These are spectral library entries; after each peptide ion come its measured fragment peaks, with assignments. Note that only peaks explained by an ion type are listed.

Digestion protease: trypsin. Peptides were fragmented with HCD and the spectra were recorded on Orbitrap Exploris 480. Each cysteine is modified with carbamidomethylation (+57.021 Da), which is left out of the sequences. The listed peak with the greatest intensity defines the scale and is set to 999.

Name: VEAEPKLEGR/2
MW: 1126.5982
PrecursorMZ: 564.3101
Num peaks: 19
102.055 73 imm(E)
173.093 74 int. EA-CO
175.119 196 y(1)
201.088 82 int. EA
201.123 336 a(2)
226.156 90 int. PK
229.118 464 b(2)
232.140 166 y(2)
300.155 301 b(3)
350.211 221 y(6)²⁺
405.729 60 y(7)-H2O²⁺
429.202 108 b(4)
450.252 229 y(8)²⁺
474.268 78 y(4)
514.771 187 y(9)²⁺
699.414 999 y(6)
828.450 171 y(7)
899.492 395 y(8)
1028.534 71 y(9)
Confidence: fairly high, 90%

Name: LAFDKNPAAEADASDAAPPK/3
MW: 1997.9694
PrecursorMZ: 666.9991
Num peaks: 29
102.055 138 imm(E)
120.081 214 imm(F)
129.102 326 y(1)-H2O
147.112 92 y(1)
157.133 418 a(2)
173.092 64 int. AE-CO
185.128 445 b(2)
201.086 122 int. AE
244.165 118 y(2)
341.218 999 y(3)
385.199 67 b(7)-NH3²⁺
393.712 71 b(7)²⁺
412.254 88 y(4)
483.290 67 y(5)
505.240 81 int. FDKN
581.288 84 y(6)-NH3
598.319 70 y(6)
685.349 240 y(7)
689.362 257 b(6)
756.387 225 y(8)
857.454 110 b(8)
871.415 378 y(9)
907.932 63 y(18)²⁺
928.481 232 b(9)
942.450 272 y(10)
1057.527 75 b(10)
1071.486 123 y(11)
1142.531 201 y(12)
1310.619 83 y(14)
Confidence: high, 99%

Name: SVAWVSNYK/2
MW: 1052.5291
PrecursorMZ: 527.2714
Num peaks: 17
129.102 134 y(1)-H2O
130.086 46 y(1)-NH3
136.075 82 imm(Y)
147.113 94 y(1)
159.092 135 imm(W)
159.112 999 a(2)
187.107 427 b(2)
230.128 70 int. AW-CO
258.122 94 int. AW
258.148 51 b(3)
310.175 42 y(2)
357.191 30 int. VAW
424.218 49 y(3)
511.250 211 y(4)
610.318 328 y(5)
796.397 231 y(6)
867.434 523 y(7)
Confidence: high, 99%

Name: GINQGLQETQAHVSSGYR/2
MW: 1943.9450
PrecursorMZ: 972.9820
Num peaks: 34
143.118 185 a(2)
171.113 146 b(2)
175.119 206 y(1)
243.109 298 int. NQ
285.155 171 b(3)
300.130 108 int. NQG
395.203 183 y(3)
413.217 149 b(4)
453.207 113 b(5)-NH3
470.237 170 b(5)
482.235 231 y(4)
555.324 114 a(6)
566.293 133 b(6)-NH3
569.267 999 y(5)
583.322 137 b(6)
668.337 477 y(6)
767.372 171 b(15)-NH3²⁺
805.395 732 y(7)
830.905 125 y(15)²⁺
840.420 113 b(8)
876.433 492 y(8)
887.934 288 y(16)²⁺
888.428 379 y(16)²⁺ iso1
963.970 133 prec-H2O²⁺
964.469 403 prec-NH3²⁺
1004.492 318 y(9)
1105.539 651 y(10)
1234.580 646 y(11)
1277.621 233 b(12)
1345.625 155 y(12)-NH3
1362.644 706 y(12)
1376.695 300 b(13)
1475.721 175 y(13)
1532.743 441 y(14)
Confidence: high, 99%

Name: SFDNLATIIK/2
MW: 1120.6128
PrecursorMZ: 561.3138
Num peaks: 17
120.081 281 imm(F)
129.102 68 y(1)-H2O
130.086 53 y(1)-NH3
147.113 141 y(1)
207.113 999 a(2)
215.139 27 int. TI
230.077 36 int. DN
235.107 207 b(2)
260.197 95 y(2)
350.134 52 b(3)
373.282 46 y(3)
474.329 79 y(4)
545.365 208 y(5)
658.450 93 y(6)
772.494 143 y(7)
870.496 40 y(8)-NH3
887.518 464 y(8)
Confidence: high, 99%